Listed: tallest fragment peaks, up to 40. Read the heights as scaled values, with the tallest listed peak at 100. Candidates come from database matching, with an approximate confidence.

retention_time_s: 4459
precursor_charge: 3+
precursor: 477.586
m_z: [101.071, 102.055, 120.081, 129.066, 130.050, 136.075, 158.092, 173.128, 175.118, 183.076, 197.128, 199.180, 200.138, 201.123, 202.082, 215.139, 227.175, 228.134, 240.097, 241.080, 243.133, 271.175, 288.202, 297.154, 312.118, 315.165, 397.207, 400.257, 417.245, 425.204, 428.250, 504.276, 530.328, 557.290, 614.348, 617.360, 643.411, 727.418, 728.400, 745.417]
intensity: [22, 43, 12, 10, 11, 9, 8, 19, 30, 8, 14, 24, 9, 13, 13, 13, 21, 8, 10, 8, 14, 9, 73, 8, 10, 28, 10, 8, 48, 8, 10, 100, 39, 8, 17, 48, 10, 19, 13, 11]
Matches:
- ISNLEEQLSEIR: 0.99
Modifications: none | Elemental formula: C60H103N17O23 | Theoretical neutral mass: 1429.7413 Da | Intensity explained: 68% | Bonds covered: 10 of 11 | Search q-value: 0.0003 | Source protein: Keratin, type I cuticular Ha7 (KRT37, O76014) | Protein positions: 366-377 | Organism: Homo sapiens | Observed mass: 1429.736 Da | Peptide ends: one end was not made by the enzyme
What each peak is:
mz,ion
101.071,Imm-Q
102.055,Imm-E
158.092,y_1-NH3
173.128,a_2
175.118,y_1
200.138,NL-CO internal
201.123,b_2
202.082,SN internal
215.139,LE-CO internal
228.134,NL internal
243.133,LE internal
271.175,y_2-NH3
288.202,y_2
297.154,b_3-H2O
315.165,b_3
400.257,a_4
417.245,y_3
428.250,b_4
504.276,y_4
557.290,b_5
617.360,y_5
745.417,y_6

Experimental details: The sample was prepared from Homo sapiens. The proteins underwent trypsin digestion. The instrument was Q Exactive, and the fragmentation method was HCD.